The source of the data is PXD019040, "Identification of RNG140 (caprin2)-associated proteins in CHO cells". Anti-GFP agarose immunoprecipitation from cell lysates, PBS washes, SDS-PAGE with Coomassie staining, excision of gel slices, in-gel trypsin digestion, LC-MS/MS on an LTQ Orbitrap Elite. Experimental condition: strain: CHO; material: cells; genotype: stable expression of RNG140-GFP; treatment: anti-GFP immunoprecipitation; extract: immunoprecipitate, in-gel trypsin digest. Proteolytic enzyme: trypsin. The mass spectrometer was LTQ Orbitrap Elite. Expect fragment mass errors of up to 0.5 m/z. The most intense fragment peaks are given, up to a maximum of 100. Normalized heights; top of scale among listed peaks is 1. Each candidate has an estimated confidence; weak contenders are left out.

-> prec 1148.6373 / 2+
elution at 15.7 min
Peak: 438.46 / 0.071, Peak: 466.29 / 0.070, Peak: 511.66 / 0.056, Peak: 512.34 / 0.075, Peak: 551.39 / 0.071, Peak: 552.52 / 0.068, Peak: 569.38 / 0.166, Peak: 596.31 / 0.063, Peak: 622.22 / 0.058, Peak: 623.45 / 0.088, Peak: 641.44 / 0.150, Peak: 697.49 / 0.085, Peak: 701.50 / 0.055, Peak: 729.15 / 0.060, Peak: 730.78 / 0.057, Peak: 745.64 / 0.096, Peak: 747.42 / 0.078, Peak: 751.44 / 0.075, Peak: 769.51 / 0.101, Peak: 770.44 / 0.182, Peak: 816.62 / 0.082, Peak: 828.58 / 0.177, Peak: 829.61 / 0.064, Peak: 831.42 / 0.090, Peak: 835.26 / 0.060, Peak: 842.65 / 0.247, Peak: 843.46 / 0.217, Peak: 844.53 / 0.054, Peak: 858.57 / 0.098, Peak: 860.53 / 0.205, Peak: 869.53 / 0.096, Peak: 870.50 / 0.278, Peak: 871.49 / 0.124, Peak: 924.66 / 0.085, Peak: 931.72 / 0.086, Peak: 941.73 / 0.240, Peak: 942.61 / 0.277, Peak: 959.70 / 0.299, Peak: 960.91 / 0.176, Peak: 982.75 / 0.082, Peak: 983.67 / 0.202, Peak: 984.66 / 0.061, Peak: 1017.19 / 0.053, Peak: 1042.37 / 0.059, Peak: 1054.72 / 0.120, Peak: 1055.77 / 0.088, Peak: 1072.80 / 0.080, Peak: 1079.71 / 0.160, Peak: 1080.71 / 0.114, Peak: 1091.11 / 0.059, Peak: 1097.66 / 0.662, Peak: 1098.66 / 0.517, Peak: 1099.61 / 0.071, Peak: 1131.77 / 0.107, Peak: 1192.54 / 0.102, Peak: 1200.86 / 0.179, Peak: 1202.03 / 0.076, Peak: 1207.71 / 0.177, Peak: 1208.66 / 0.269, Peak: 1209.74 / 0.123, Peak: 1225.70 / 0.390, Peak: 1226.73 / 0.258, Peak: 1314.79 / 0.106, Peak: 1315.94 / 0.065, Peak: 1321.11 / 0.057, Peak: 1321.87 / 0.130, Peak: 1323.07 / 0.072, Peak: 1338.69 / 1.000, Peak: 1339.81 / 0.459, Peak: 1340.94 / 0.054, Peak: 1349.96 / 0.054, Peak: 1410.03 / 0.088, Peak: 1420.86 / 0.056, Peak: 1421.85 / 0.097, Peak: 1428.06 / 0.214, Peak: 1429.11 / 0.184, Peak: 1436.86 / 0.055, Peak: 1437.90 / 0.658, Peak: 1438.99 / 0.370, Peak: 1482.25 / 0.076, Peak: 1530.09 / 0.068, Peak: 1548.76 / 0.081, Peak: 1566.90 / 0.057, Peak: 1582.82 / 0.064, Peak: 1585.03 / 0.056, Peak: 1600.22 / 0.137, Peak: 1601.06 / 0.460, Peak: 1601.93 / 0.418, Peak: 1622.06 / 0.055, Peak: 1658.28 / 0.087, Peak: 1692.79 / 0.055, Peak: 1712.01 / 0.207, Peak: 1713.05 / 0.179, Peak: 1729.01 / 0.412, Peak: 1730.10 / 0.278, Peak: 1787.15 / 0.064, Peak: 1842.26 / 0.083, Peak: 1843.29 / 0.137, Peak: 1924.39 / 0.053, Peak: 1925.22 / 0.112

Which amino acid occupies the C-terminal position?
Residue: lysine (K).

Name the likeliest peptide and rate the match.
TILQIQYVLQNLTQEHVQK
Confidence: secure, 99%
Not ruled out: none in contention

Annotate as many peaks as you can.
mz,ion
869.53,y(7)
982.75,y(8)
1436.86,y(12)
569.38,b(5)
697.49,b(6)
860.53,b(7)
959.70,b(8)
1072.80,b(9)
1200.86,b(10)
1314.79,b(11)
1428.06,b(12)
623.45,y(5)-NH3
751.44,y(6)-NH3
1079.71,y(9)-NH3
1207.71,y(10)-NH3
1582.82,y(13)-NH3
438.46,b(4)-H2O
551.39,b(5)-H2O
842.65,b(7)-H2O
941.73,b(8)-H2O
942.61,b(8)-NH3
1054.72,b(9)-H2O
1410.03,b(12)-H2O
931.72,a(8)
1055.77,b(9)-H2O isotope
1080.71,y(9)-NH3 isotope
1202.03,b(10) isotope
1315.94,b(11) isotope
1429.11,b(12) isotope

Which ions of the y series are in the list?
y7, y8 and y12.

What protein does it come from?
Caprin family member 2 (Caprin2, A0ABK0M449), residues 225 to 243.